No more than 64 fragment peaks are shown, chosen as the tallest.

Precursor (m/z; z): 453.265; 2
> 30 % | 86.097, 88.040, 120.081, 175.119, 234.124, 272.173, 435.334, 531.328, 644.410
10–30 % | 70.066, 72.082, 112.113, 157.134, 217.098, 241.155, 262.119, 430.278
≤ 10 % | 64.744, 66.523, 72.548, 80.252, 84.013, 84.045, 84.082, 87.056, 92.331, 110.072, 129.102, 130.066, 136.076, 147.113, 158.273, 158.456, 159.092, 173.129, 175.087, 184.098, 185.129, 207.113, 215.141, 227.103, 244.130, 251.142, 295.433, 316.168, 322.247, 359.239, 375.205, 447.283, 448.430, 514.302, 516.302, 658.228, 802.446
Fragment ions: y1 = 175.12, y3 = 359.24, y4 = 430.28, y5 = 531.33, y6 = 644.41, b2 = 262.12, b3 = 375.21, y5-NH3 = 514.30, a1 = 87.06, a2 = 234.12, int. AI-CO = 157.13, int. AI = 185.13, int. LT = 215.14, int. TAA = 244.13, imm L/I = 86.10, imm F = 120.08
Peptide: NFLTAAIR
Reliability: confident
Competing matches: none
Modified residues: none | Formula: C41H68N12O11 | Share of listed intensity explained: 60% | Bonds covered: 5 of 7 | Precursor neutral mass: 904.515 Da | Residues whose order the peaks leave open: N1-F2, A6-I7

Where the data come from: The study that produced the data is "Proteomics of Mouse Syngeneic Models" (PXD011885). This one is from Mus musculus. The peptides come from proteins digested with trypsin. Acquired on Q Exactive with HCD.